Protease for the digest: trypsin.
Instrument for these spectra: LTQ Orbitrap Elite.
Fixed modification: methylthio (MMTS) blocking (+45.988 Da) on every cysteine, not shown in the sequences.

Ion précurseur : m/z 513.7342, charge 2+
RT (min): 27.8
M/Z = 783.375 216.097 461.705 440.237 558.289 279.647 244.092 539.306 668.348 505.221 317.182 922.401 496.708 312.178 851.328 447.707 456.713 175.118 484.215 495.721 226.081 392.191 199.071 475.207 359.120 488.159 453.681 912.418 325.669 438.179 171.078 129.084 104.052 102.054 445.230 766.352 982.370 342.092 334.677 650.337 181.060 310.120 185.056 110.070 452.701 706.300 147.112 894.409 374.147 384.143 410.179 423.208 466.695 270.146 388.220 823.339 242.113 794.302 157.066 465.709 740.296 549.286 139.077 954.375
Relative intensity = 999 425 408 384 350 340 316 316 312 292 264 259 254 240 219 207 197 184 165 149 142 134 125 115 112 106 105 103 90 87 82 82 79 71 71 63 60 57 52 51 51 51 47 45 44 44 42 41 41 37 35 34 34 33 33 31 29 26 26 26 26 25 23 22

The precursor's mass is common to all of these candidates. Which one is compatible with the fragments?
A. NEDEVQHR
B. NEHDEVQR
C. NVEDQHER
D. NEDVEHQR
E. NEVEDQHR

Select A (NEDEVQHR). Matched b and y ions by option: 13 for A, 6 for B, 3 for C, 10 for D and 8 for E.

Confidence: confident, 99%
Fragment assignments: 175.118 = y1, 312.178 = y2, 440.237 = y3, 539.306 = y4, 668.348 = y5, 334.677 = y5^2+, 783.375 = y6, 392.191 = y6^2+, 912.418 = y7, 456.713 = y7^2+, 244.092 = b2, 359.120 = b3, 488.159 = b4, 423.208 = y3-NH3, 650.337 = y5-H2O, 325.669 = y5-H2O^2+, 766.352 = y6-NH3, 894.409 = y7-H2O, 447.707 = y7-H2O^2+, 226.081 = b2-H2O, 342.092 = b3-NH3, 216.097 = a2, 505.221 = precursor-NH3^2+, 102.054 = imm(E), 110.070 = imm(H)